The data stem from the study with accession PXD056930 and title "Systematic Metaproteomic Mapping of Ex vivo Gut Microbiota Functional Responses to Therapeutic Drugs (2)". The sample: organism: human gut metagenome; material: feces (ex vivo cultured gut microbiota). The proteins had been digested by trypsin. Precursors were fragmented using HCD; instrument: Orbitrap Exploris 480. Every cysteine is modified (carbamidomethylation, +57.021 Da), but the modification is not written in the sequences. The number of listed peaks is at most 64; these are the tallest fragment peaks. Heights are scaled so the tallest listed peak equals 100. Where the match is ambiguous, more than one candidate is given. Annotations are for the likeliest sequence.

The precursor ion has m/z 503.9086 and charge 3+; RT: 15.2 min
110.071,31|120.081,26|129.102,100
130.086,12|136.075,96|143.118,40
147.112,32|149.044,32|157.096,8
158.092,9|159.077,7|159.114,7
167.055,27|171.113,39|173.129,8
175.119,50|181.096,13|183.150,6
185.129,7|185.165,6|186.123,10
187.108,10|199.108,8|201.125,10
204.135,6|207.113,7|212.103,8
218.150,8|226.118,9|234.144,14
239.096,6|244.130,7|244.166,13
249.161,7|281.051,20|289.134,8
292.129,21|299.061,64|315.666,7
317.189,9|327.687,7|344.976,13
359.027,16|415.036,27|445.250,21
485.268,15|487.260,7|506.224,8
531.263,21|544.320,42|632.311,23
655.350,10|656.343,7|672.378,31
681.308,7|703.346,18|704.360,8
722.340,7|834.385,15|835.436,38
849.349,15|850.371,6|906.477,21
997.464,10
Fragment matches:
| m/z | ion |
|---|---|
| 136.075 | imm Y |
| 158.092 | y1-NH3 |
| 171.113 | a2 |
| 175.119 | y1 |
| 181.096 | b2-H2O |
| 199.108 | b2 |
| 531.263 | y5 |
| 632.311 | y6 |
| 703.346 | y7 |
| 834.385 | y8 |
| 997.464 | y9 |
Match: TPADKYMATGNQGR
Confidence in the match: very strong, 99%
Modifications: none; Elemental formula: C62H100N20O22S; Cleavages seen: 7 of 13; Neutral mass: 1508.704 Da